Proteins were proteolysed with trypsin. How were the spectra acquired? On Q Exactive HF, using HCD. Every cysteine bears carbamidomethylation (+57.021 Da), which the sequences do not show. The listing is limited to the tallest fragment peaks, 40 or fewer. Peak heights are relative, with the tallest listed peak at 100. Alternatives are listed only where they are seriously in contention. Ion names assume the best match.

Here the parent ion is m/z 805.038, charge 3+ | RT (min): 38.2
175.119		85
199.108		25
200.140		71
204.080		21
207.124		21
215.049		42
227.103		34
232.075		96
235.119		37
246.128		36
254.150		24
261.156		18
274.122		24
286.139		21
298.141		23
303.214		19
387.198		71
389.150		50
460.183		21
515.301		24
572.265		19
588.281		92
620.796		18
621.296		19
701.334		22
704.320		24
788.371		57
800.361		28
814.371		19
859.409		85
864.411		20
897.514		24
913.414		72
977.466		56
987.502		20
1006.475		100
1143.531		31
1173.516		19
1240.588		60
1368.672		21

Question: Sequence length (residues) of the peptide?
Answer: A total of 22 residues.

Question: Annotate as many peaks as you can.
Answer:
175.119,y1+
199.108,internal PE-CO
200.140,b2+
204.080,internal AC-CO
207.124,internal PH-CO
227.103,internal PE
232.075,internal AC
235.119,internal PH
246.128,internal CL-CO
274.122,internal CL
298.141,internal PEA
387.198,y3+
389.150,internal CLN[Deamidated]
460.183,internal ACLN[Deamidated]
572.265,y9++
588.281,b5+
620.796,y10++
621.296,y10++ isotope
701.334,y5+
704.320,b14++
788.371,y6+
800.361,y15++
814.371,b7+
859.409,y7+
913.414,y17++
1006.475,y8+
1143.531,y9+
1173.516,b12+
1240.588,y10+

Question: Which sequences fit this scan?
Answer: KACLN[Deamidated]PEAGGSSPHFASWQPDR, probability 0.95

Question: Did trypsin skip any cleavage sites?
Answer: Missed after K1; count 1.

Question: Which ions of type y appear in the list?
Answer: y1, y3, y5, y6, y7, y8, y9, y10, y15 and y17.